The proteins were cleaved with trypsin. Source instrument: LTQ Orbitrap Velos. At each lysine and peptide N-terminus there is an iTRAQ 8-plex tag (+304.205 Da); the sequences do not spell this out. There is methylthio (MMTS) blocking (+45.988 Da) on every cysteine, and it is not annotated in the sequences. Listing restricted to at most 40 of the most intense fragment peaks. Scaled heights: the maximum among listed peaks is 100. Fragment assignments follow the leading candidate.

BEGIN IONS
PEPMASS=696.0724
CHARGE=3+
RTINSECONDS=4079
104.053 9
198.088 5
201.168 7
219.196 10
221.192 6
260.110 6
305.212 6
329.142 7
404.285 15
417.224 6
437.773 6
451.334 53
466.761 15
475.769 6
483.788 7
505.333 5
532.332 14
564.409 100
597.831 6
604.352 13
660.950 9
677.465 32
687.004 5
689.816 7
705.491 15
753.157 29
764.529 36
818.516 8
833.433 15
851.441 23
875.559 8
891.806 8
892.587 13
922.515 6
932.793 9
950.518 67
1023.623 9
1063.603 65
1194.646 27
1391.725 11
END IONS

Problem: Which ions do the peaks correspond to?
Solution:
  564.409 y2 +LK
  764.529 y4 +SI
  892.587 y5 +Q
  1023.623 y6 +M
  404.285 b1 +V
  505.333 b2 +T
  851.441 b6
  950.518 b7 +V
  1063.603 b8 +L
  1194.646 b9 +M
  875.559 y5-NH3
  833.433 b6-H2O
  1391.725 b11-H2O
  922.515 a7
  260.110 internal-MQ
  104.053 Imm-M
  305.212 intact tag

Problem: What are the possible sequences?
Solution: VTGN(+0.98)SSVLMQSILK [probable]

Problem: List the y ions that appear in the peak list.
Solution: y2, y4, y5 and y6.

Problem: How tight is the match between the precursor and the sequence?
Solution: Error -0.5 ppm vs. calculated m/z 696.0728.

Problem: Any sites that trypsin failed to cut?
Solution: It has none.

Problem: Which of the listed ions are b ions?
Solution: b1, b2, b6, b7, b8 and b9.